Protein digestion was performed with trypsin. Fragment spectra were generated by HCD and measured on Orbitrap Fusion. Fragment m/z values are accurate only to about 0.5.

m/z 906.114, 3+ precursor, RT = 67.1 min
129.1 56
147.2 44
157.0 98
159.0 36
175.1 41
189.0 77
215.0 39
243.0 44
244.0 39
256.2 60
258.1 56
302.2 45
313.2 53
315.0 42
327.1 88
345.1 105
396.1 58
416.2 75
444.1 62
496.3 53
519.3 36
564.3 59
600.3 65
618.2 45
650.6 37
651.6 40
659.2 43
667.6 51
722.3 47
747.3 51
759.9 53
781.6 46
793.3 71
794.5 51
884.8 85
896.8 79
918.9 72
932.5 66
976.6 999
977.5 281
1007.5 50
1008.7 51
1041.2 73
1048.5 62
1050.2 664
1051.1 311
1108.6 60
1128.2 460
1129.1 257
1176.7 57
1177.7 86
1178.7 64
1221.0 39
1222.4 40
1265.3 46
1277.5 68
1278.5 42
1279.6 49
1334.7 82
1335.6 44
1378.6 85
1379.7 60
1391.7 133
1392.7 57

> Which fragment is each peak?
ion	m/z
y20++	976.6
y21++	1050.2
y23++	1128.2
y14+	1391.7
b4-H2O+	345.1
y24++	1177.7
y18++	884.8
y13+	1334.7
b2+	189.0
b7-H2O+	600.3
b5-H2O+	444.1
y11+	1108.6
y14+ 13C	1392.7
b3-H2O+	258.1
y1-H2O+	129.1
b8-H2O+	747.3
y10+	1007.5
y7+	722.3
b7+	618.2
y13+ 13C	1335.6
y1+	147.2
b6+	519.3

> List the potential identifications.
STSSVGVFPSGATFGPETGEVAGSGFRK
Estimated probability: 99%
Close rivals: none found